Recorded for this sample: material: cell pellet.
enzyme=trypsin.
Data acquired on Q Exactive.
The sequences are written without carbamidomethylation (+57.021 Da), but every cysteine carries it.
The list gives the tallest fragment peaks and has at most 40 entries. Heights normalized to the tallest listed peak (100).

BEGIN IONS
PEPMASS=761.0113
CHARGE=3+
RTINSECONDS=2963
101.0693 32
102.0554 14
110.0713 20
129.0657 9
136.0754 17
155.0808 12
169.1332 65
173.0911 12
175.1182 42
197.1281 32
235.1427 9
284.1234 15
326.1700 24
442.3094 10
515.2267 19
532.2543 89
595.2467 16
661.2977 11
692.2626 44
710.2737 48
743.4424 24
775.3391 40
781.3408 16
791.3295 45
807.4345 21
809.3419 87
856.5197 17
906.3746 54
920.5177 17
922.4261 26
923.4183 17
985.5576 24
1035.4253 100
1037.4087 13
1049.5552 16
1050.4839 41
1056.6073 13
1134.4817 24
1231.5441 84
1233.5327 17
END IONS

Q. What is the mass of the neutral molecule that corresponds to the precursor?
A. A neutral mass of 2280.012 Da follows from (m/z − 1.00728) × 3.

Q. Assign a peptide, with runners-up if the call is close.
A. {"EQEHADVLQPVEMNEPMER": "99%"}

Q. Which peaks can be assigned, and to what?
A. Q immonium (101.07) | a1 (102.06) | H immonium (110.07) | internal PV-28 (169.13) | y1 (175.12) | internal PV (197.13) | internal PVE (326.17) | y4-17 (515.23) | y4 (532.25) | b5 (595.25) | y5 (661.30) | b6-18 (692.26) | b6 (710.27) | y6 (775.34) | b7-18 (791.33) | b7 (809.34) | y7 (906.37) | b8 (922.43) | y8 (1035.43) | b9 (1050.48) | y9 (1134.48) | y10 (1231.54)

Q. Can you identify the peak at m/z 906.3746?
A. Ion: y7. m/z: 906.3746. Corresponds to the last 7 residues (MNEPMER), charge 1+.

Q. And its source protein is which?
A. DUF5723 domain-containing protein (HMPREF9195_00889, A0AA87NN80, Treponema medium), residues 130 to 148.